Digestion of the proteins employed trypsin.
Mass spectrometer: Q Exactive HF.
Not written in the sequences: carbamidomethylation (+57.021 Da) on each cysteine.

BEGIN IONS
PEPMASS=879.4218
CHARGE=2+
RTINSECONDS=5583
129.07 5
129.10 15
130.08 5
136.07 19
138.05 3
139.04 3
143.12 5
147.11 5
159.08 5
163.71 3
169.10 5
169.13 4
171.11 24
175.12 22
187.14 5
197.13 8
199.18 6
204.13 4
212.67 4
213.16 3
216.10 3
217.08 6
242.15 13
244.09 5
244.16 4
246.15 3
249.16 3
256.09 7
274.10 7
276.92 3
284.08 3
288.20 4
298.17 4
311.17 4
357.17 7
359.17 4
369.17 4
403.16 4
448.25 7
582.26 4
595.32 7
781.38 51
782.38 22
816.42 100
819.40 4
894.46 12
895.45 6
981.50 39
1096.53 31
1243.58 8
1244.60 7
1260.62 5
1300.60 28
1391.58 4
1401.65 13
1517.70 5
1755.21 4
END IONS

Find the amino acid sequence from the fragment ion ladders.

The precursor at m/z 879.4218 with charge 2+ has a neutral mass of 1756.829 Da.

y ladder, starting at 19.018 for water plus a proton, read from the C-terminus:
y1 175.12: +156.10 = R
y2 246.15: +71.03 = A
y4 448.25: +202.10 = maybe T + T
y5 595.32: +147.07 = F
y? 781.38: +186.06 = a gap (could be W, or A + D, or E + G, in either order)
y? 894.46: +113.08 = L/I
y? 981.50: +87.04 = S
y? 1096.53: +115.03 = D
y? 1300.60: +204.07 = a gap (could be F + G, or G + M(+15.99), in either order)
y? 1401.65: +101.05 = T
Between the last y ion and the whole peptide (MH+): 356.19 = unidentified residues

b ladder from the N-terminus, baseline proton = 1.007:
b2 171.11: +170.10 = a gap (could be A + V, or G + L/I, in either order)
b3 242.15: +71.04 = A
b4 357.17: +115.02 = D

What the steps support is (170.10 Da)ADT(204.07 Da)DSL(186.06 Da)F(202.10 Da)AR; they leave the rest open. Each L may be isoleucine.

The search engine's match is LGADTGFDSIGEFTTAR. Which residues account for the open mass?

170.10 Da is LG, whose residues add up to 170.106.
204.07 Da is GF, whose residues add up to 204.090.
186.06 Da is GE, whose residues add up to 186.064.
202.10 Da is TT, whose residues add up to 202.095.
Whole peptide: calculated 1756.827 Da, measured 1756.829.

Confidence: confident
Explained peaks: y1 (175.12), y2 (246.15), y4 (448.25), y5 (595.32), y7 (781.38), y8 (894.46), y9 (981.50), y10 (1096.53), y11 (1243.58), y12 (1300.60), y13 (1401.65), b2 (171.11), b3 (242.15), b4 (357.17), a2 (143.12), internal-GA (129.07), internal-TG (159.08), internal-DT (217.08), internal-GAD (244.09), internal-DTG-H2O (256.09), internal-DTG (274.10), y7 iso1 (782.38), y8 iso1 (895.45), y11 iso1 (1244.60)